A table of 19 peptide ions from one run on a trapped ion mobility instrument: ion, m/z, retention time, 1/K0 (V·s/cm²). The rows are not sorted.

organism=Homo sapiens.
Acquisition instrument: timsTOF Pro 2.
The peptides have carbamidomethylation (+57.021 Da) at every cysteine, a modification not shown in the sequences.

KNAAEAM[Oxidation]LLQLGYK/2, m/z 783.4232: 59.5 min, 1/K0 1.082
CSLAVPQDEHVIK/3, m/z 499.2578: 50.5 min, 1/K0 0.861
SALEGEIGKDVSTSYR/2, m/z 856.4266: 54.4 min, 1/K0 1.159
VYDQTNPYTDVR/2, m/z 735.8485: 47.2 min, 1/K0 1.050
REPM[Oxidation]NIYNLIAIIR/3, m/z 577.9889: 85.6 min, 1/K0 0.866
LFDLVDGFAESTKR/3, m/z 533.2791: 78.4 min, 1/K0 0.845
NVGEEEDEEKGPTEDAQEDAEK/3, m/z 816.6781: 36.2 min, 1/K0 0.945
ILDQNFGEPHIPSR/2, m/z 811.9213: 59.4 min, 1/K0 1.075
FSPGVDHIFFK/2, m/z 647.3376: 68.2 min, 1/K0 1.001
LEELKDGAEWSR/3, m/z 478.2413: 47.4 min, 1/K0 0.825
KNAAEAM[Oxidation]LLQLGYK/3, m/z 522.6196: 59.5 min, 1/K0 0.853
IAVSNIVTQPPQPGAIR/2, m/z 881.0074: 68.7 min, 1/K0 1.118
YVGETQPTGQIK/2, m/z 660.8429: 37.7 min, 1/K0 0.989
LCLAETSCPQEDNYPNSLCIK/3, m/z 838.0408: 70.6 min, 1/K0 0.998
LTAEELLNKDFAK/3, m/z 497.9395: 66.9 min, 1/K0 0.834
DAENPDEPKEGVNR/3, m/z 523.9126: 29.4 min, 1/K0 0.852
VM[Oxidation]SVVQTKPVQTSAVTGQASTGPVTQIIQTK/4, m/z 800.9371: 67.8 min, 1/K0 1.074
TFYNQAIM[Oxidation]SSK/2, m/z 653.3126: 45.5 min, 1/K0 0.981
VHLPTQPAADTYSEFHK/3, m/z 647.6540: 54.2 min, 1/K0 0.968